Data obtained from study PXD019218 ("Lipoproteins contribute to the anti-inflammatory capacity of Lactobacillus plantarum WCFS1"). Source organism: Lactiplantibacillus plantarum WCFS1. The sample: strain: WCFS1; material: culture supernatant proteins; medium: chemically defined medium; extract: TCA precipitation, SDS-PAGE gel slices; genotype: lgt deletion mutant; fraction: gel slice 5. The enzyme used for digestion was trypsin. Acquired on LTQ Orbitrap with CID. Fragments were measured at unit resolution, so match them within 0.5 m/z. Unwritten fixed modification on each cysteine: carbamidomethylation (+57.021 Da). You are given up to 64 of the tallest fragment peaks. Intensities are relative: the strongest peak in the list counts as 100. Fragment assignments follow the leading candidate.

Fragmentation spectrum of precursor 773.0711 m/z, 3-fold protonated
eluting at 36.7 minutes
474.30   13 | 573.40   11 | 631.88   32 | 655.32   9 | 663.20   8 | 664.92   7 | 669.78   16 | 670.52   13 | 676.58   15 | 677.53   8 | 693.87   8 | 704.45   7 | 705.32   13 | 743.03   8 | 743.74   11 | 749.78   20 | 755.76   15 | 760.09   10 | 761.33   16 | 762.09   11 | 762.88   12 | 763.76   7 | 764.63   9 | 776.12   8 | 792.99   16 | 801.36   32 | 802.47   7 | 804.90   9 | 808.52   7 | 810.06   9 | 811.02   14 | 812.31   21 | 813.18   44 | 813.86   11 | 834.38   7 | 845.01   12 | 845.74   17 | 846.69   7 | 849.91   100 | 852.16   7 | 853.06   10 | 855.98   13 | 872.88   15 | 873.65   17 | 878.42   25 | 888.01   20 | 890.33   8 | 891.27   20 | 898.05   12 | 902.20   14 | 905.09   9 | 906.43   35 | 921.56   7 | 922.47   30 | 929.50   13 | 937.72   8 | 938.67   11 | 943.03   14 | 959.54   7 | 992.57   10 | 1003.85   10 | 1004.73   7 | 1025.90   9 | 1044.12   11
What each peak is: [(474.30, "y4"), (573.40, "y5"), (801.36, "y7"), (802.47, "y7 isotope"), (872.88, "b17²⁺"), (888.01, "y16²⁺"), (922.47, "b18²⁺"), (938.67, "y17²⁺")]
Best match: LGATVTPTDGFQQSIDLVNQGR [90%]
Chemical formula: C99H161N29O35
Precursor error: +8.8 ppm
Backbone bonds with an ion: 5 of 21
Source protein: Cystathionine ABC transporter, substrate binding protein (lp_3214, F9UTB8)
Protein's organism: Lactiplantibacillus plantarum
Observed mass: 2316.191 Da
Order not fixed by the main ion series: L1-V5, P7-I15, D16-L17, N19-R22